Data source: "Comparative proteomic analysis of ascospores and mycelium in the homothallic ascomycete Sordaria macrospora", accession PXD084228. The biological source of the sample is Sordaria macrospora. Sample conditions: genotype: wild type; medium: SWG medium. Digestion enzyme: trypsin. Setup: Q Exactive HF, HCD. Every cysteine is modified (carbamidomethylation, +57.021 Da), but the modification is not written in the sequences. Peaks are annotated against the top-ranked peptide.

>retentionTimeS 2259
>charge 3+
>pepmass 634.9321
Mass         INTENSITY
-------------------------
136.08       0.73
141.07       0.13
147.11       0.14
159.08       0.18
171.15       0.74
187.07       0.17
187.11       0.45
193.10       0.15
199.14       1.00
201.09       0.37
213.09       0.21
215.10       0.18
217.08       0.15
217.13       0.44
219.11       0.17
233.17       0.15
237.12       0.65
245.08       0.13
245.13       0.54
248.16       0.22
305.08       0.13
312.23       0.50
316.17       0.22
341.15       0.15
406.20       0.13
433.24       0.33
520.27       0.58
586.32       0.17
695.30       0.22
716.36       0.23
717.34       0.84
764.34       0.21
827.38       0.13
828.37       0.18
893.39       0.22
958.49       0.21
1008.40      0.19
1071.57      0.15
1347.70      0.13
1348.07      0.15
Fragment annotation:
y1 +K: 147.11
y2 +T: 248.16
y4 +GQ: 433.24
y5 +S: 520.27
y7 +ED: 764.34
y8 +E: 893.39
y9 +D: 1008.40
b6: 695.30
a2: 237.12
int PFA: 316.17
Imm-Y: 136.08
Best match: TYDPFAEADEEDSGQTK (90%)
PTMs: none
Elemental formula: C80H115N19O35
Calculated mass: 1901.7803 Da
Precursor mass error: -3.1 ppm
Intensity explained: 31%
Cleavages seen: 8 of 16
Protein match: SUI1 domain-containing protein (SMACR_05425, A0A8S8ZEB6)
Protein positions: 118-134
Neutral mass: 1901.774 Da
Order taken from the database: T1-A6, E7-A8, E11-D12, G14-Q15